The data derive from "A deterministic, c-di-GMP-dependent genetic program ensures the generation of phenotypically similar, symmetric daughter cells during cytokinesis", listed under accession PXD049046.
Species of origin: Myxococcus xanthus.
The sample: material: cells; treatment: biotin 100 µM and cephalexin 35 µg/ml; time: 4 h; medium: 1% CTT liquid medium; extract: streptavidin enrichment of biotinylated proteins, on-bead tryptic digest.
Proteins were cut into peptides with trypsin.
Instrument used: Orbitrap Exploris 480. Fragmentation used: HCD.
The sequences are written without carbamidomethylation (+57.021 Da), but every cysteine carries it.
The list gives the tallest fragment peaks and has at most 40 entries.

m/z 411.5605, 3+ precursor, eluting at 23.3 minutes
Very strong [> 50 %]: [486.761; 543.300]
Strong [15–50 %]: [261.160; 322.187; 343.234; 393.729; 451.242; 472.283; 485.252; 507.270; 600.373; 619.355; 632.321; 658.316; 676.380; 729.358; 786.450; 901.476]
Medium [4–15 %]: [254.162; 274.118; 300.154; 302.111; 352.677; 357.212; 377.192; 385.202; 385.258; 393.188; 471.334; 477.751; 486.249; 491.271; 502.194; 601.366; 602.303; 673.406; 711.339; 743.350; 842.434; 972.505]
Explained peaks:
- b2+, 261.16
- int. DW-CO, 274.12
- int. LAD, 300.15
- int. DW, 302.11
- y3+, 343.23
- int. EKV, 357.21
- y6++, 393.73
- y7++, 451.24
- y8-H2O++, 477.75
- b8-H2O++, 486.25
- y8++, 486.76
- int. ADWE, 502.19
- y9++, 543.30
- y5+, 600.37
- y6+, 786.45
- y7+, 901.48
- y8+, 972.51
Candidate: FLADWEKVPK
Chance of being right: 99%
Modified residues: none; Elemental formula: C60H89N13O15; Calculated mass: 1231.6601 Da; Backbone bonds with an ion: 6 of 9; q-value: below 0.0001; Source protein: Probable transaldolase (tal, Q1CZW4); Position in protein: 206-215; Protein's organism: Myxococcus xanthus; Measured neutral mass: 1231.660 Da; Order not shown by the fragments: E6-K7, V8-K10
Probable co-eluting peptide: GYRPQFYFR (3+), giving y2+ 322.19, b3+ 377.19, y3+ 485.25, b5+ 602.30, y4+ 632.32